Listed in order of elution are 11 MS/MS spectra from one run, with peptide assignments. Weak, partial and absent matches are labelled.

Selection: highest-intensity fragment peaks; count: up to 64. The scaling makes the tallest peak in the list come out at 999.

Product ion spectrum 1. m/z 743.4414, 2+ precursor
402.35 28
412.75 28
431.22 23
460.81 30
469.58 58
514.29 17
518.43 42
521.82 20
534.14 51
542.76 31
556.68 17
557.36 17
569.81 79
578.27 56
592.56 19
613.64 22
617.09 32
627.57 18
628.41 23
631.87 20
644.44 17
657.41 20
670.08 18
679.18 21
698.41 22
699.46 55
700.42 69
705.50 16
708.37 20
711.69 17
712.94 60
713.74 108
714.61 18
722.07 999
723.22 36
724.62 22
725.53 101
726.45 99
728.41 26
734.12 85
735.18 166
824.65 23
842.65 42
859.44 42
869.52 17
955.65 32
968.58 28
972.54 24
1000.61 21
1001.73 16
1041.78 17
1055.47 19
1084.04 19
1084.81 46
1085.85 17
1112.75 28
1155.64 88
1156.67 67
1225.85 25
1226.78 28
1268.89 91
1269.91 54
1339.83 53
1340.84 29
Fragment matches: y4 402.35; y9 972.54; b5 628.41; b7 +LT 842.65; b9 +LE 1084.81; b10 +A 1155.64; b11 +I 1268.89; b12 +A 1339.83; b6-NH3 724.62; b7-H2O 824.65; parent-H2O^2+ 734.12; b9 M+1 1085.85; b10 M+1 1156.67; b12 M+1 1340.84
Match: (+43.01)-RVKSNLTLEAIAK
Estimated probability: 0.70
Not ruled out: RVK(+43.01)SNLTLEAIAK (prob. 0.15)
Too few site-determining ions to place the modification firmly.
Species: Bacillus subtilis

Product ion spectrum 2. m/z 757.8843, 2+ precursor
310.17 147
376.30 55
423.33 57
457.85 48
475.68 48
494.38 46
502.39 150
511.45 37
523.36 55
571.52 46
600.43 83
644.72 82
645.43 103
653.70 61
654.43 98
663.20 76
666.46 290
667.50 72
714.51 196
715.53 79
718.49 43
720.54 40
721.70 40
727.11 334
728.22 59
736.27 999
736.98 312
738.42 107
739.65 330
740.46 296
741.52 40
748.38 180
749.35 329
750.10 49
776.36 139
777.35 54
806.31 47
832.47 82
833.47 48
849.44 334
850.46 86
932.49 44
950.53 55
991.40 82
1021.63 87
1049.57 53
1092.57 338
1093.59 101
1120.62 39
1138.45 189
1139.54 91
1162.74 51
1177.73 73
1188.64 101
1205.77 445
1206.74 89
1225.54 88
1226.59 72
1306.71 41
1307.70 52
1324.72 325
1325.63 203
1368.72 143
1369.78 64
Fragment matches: y2 +YK 310.17; y3 +I 423.33; y4 +A 494.38; y6 +TA 666.46; b7 849.44; b8 +T 950.53; b9 +A 1021.63; b10 +A 1092.57; b11 +I 1205.77; b12 +Y 1368.72; y10-NH3 1120.62; b7-NH3 832.47; b8-H2O 932.49; b11-NH3 1188.64; a11 1177.73; parent-H2O^2+ 749.35; y6 M+1 667.50; b7-NH3 M+1 833.47; b7 M+1 850.46; b10 M+1 1093.59; b11 M+1 1206.74; b12 M+1 1369.78
Match: (+43.01)-NGYRSIDTAAIYK
Estimated probability: 0.60

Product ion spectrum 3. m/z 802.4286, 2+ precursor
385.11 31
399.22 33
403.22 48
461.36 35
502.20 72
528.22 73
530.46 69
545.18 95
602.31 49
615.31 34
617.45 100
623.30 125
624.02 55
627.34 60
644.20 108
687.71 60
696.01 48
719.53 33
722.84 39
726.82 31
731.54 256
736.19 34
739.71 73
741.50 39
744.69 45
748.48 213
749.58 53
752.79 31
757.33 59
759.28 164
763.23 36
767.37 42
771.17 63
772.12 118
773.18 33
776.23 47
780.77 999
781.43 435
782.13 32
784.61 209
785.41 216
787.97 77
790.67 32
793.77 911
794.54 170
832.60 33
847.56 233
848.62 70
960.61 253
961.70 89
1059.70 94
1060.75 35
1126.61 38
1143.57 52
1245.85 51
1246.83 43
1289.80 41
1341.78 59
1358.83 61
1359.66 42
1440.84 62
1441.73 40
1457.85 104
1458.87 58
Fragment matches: y5 461.36; y6 +R 617.45; y7 +M 748.48; y8 +V 847.56; y9 +L 960.61; y10 +V 1059.70; y10^2+ 530.46; y12 +GE 1245.85; y12^2+ 623.30; y14^2+ +SE 731.54; b5 545.18; b6 +V 644.20; b7 +L 757.33; b10 +VMR 1143.57; b13 +SGA 1358.83; b14 +V 1457.85; b4-NH3 399.22; b6-NH3 627.34; b10-NH3 1126.61; b13-NH3 1341.78; b14-NH3 1440.84; parent-H2O^2+ 793.77; y7 M+1 749.58; y8 M+1 848.62; y9 M+1 961.70; y10 M+1 1060.75; y12 M+1 1246.83; b13 M+1 1359.66; b14-NH3 M+1 1441.73; b14 M+1 1458.87
Match: (+43.01)-VSEGEVLVMRSGAVK
Estimated probability: 0.85
Cleavages seen: 10 of 14 | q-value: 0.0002 | Species: Bacillus subtilis | Residues the ladder does not order: S2-E3, G4-E5, S11-A13

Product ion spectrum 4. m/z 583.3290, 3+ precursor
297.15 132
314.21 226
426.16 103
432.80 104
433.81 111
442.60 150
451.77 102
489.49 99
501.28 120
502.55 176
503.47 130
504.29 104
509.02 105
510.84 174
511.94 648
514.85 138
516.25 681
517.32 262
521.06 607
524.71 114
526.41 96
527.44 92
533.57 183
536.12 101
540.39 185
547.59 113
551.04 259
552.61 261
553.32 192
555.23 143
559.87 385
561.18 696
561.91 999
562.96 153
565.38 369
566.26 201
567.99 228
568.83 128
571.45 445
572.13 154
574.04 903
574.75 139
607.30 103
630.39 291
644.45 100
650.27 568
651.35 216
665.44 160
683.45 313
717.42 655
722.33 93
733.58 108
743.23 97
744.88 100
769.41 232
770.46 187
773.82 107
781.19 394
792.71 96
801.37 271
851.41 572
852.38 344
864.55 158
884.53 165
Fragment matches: y5 630.39; y6 +S 717.42; y7 +F 864.55; y7^2+ 432.80; y9^2+ +SN 533.57; b6 683.45; b8 +SN 884.53; b9^2+ +F 516.25; b10^2+ +S 559.87; b13^2+ +LEQ 744.88; b14^2+ +L 801.37; b6-H2O 665.44
Match: (+57.02)-IRSIGVSNFSLEQLK
Estimated probability: 0.55

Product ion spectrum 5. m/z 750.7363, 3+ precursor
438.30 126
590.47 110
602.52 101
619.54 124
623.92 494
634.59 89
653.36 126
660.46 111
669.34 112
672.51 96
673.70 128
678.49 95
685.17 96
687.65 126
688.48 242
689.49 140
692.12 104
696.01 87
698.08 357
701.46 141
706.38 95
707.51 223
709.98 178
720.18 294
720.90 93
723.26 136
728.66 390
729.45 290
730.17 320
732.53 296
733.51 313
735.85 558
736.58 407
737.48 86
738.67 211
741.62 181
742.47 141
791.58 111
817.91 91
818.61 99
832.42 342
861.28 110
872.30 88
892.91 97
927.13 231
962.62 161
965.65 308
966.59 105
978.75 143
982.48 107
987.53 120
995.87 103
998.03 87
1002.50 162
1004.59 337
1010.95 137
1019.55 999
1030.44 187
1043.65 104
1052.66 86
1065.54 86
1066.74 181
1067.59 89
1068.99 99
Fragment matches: y5 669.34; y6 +Y 832.42; y8 +GI 1002.50; y10^2+ +PF 623.92; y11^2+ +E 688.48; y16^2+ 927.13; y18^2+ +NA 1019.55; y19^2+ +V 1068.99; b10 1004.59; b13^2+ +PFG 653.36; b14^2+ +I 709.98; b15^2+ +Y 791.58; b19^2+ 1052.66; b9^2+ or b5-NH3 438.30
Match: LVNAGAVHLEPFGIYSK(+43.01)TYK
Estimated probability: 0.65
Not ruled out: LVNAGAVHLEPFGIYSKTYK(+43.01) (prob. 0.10)
Too few site-determining ions to place the modification firmly.

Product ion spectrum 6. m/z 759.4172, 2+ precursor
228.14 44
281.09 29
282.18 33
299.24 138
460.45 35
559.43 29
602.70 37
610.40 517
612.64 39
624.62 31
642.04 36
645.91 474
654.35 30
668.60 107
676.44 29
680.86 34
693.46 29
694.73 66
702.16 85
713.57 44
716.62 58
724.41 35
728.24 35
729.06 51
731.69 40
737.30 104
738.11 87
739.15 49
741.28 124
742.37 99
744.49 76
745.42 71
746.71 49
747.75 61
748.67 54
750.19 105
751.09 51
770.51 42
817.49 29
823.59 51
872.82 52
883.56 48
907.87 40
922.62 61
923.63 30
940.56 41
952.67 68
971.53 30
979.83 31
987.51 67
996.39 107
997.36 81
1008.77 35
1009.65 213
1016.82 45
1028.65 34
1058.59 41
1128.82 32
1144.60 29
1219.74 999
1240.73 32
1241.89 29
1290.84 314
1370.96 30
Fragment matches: y4 460.45; y7 +EYA 823.59; y8 +E 952.67; y9 +G 1009.65; y11 +PL 1219.74; y11^2+ 610.40; y12 +A 1290.84; y12^2+ 645.91; b2 +(+57.02)-GL 228.14; b3 +A 299.24; b9 987.51; b10 +A 1058.59; y6-H2O 676.44; b12-H2O 1240.73; parent-H2O^2+ 750.19; b12-H2O M+1 1241.89
Match: (+57.02)-GLAPLGEEYASILK
Estimated probability: 0.85
Cleavages seen: 7 of 13 | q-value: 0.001 | Species: Bacillus subtilis | Residues the ladder does not order: G1-L2, P4-L5, E8-Y9, S11-K14

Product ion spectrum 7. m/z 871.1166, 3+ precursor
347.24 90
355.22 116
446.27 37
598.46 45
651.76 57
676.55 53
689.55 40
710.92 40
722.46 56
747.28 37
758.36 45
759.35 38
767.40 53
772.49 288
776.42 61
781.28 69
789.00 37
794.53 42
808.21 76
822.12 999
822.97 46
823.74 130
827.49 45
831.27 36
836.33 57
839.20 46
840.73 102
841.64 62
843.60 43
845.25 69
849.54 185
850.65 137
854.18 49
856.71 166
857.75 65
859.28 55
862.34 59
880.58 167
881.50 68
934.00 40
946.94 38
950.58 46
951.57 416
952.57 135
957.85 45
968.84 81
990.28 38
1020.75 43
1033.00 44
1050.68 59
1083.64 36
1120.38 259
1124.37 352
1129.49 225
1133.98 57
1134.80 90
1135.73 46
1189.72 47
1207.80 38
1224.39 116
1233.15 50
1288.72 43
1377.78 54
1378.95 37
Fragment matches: y3 +TVK 347.24; y4 +V 446.27; y6 +ET 676.55; y8 +GF 880.58; y9 +A 951.57; y10 +V 1050.68; y23^2+ 1129.49; b3 +(+43.01)-VIV 355.22; b10 1020.75; b17^2+ 831.27; b20^2+ +AGF 968.84; b22^2+ +ET 1083.64; b25^2+ +VTV 1233.15; y23-H2O^2+ 1120.38; b16-H2O^2+ 772.49; b17-H2O^2+ 822.12; b23-H2O^2+ 1124.37; b25-H2O^2+ 1224.39; y7 or y25^3+ 823.74; b11 or y11-NH3 1134.80; y8 M+1 881.50; y9 M+1 952.57
Match: (+43.01)-VIVPDSAHGTNPASATVAGFETVTVK
Estimated probability: 0.85
Cleavages seen: 9 of 25 | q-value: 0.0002 | Species: Bacillus subtilis | Residues the ladder does not order: V1-V3, P4-T10, N11-T16, G19-F20, E21-T22, T24-V25

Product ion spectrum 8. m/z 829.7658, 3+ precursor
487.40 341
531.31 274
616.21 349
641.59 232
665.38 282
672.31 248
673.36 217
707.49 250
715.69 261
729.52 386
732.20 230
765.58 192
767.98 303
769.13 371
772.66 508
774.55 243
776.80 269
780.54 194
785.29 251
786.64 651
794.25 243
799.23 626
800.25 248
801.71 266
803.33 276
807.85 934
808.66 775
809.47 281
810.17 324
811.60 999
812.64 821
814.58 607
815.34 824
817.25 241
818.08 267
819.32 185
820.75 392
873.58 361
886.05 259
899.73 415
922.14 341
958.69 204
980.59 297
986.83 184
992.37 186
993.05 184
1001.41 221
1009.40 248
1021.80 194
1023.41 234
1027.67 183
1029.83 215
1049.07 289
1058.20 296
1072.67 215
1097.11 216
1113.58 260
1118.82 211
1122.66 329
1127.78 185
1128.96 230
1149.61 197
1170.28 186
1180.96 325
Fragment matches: y5 487.40; y6 +E 616.21; y7 +L 729.52; y9 +AV 899.73; y16^2+ 810.17; y20^2+ 1009.40; b6 641.59; b10 1027.67; b13^2+ +TNS 665.38; b19^2+ 1001.41; b20^2+ +G 1029.83; b21^2+ +G 1058.20; b22^2+ +E 1122.66; y19^2+ or y10-H2O 980.59
Match: (+43.01)-SKVIGIDLGTTNSC(+57.02)VAVLEGGEPK
Estimated probability: 0.75

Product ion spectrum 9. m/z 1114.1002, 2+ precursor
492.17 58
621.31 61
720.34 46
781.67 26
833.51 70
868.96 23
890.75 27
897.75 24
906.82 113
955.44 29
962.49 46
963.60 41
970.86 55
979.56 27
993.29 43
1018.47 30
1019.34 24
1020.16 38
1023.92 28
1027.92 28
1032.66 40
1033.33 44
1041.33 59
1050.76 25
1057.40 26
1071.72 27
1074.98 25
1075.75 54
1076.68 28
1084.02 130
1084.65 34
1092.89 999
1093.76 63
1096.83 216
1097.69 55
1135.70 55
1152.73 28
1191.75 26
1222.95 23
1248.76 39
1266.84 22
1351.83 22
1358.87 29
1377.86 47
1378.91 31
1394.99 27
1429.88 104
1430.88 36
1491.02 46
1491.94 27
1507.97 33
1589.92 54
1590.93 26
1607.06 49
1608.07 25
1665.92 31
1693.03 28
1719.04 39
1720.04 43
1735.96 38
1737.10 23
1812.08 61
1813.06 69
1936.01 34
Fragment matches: y4 492.17; y5 +E 621.31; y6 +V 720.34; y7 +L 833.51; y8 +E 962.49; y9 +I 1075.75; y12 +RVV 1429.88; y16 1812.08; y16^2+ 906.82; y17^2+ +K 970.86; b10 1152.73; b12 +IE 1394.99; b13 +L 1507.97; b14 +V 1607.06; b15 +E 1735.96; b10-NH3 1135.70; b11-NH3 1248.76; b12-NH3 1377.86; b13-NH3 1491.02; b14-NH3 1589.92; b15-NH3 1719.04; y9 M+1 1076.68; b12-NH3 M+1 1378.91; y12 M+1 1430.88; b13-NH3 M+1 1491.94; b14-NH3 M+1 1590.93; b14 M+1 1608.07; b15-NH3 M+1 1720.04; b15 M+1 1737.10; y16 M+1 1813.06
Match: (+43.01)-MLKPLGDRVVIELVESEEK
Estimated probability: 0.75
Not ruled out: MLK(+43.01)PLGDRVVIELVESEEK (prob. 0.05)
Too few site-determining ions to place the modification firmly.
Species: Bacillus subtilis

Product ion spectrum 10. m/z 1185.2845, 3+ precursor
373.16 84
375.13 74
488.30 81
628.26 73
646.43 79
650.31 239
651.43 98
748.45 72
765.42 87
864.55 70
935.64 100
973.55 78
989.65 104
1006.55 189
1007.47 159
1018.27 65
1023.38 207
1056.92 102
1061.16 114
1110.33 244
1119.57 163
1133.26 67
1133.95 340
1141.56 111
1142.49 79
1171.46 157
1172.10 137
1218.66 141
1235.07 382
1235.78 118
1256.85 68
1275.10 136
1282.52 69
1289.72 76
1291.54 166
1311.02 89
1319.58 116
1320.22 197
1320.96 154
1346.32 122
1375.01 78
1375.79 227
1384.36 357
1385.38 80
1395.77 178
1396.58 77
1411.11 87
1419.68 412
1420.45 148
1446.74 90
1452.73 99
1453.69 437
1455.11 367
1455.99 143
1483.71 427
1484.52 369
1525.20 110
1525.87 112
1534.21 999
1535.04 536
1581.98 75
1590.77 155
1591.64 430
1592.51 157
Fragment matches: y3 +PEK 373.16; y5 +YN 650.31; y6 +D 765.42; y7 +V 864.55; y8 +A 935.64; y9 +A 1006.55; y10 +I 1119.57; y11 +H 1256.85; y20^2+ 1056.92; y22^2+ +AV 1141.56; y24^2+ +GE 1235.07; y25^2+ +I 1291.54; y26^2+ +G 1319.58; y28^2+ +AQ 1419.68; y29^2+ +A 1455.11; y30^2+ +G 1483.71; y32^2+ +IT 1590.77; b3 +(+43.01)-IAF 375.13; b4 +I 488.30; b6 +TG 646.43; b10 973.55; b26^2+ 1275.10; b30^2+ 1452.73; b32^2+ +YN 1591.64; b6-H2O 628.26; b31^2+ or y31^2+ 1534.21; y5 M+1 651.43
Match: (+43.01)-IAFITGAAQGIGEAVARTLASQGAHIAAVDYNPEK
Estimated probability: 0.80

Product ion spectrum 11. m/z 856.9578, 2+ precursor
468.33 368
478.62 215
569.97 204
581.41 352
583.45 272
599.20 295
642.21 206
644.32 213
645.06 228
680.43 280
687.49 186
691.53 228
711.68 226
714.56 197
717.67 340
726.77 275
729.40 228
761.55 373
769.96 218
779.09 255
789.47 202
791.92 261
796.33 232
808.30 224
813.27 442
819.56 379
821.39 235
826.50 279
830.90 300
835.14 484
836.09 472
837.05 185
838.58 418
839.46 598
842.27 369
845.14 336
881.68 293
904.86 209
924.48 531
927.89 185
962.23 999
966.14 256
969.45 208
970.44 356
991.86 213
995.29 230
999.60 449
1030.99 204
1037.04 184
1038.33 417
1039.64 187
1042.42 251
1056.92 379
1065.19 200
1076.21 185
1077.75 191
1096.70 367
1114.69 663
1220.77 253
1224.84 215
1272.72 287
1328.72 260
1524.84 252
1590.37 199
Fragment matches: y8 789.47; y10 +PI 999.60; y11 +D 1114.69; y13 +TI 1328.72; b5 599.20; b6 +D 714.56; b8 +PI 924.48; b14 1524.84; b4-H2O 468.33; b5-H2O 581.41
Match: (+43.01)-IDITIDPIGTLSNQIG
Estimated probability: 0.40

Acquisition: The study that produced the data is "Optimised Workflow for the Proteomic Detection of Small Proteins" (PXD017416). Material from Bacillus subtilis subsp. subtilis str. 168 was analysed. Sample conditions: strain: 168 trp+; material: cells; extract: Lys-C digest; method: LTQ Orbitrap Elite, CID. Frag. method: CID. Low-resolution MS/MS; allow 0.5 m/z on fragment masses.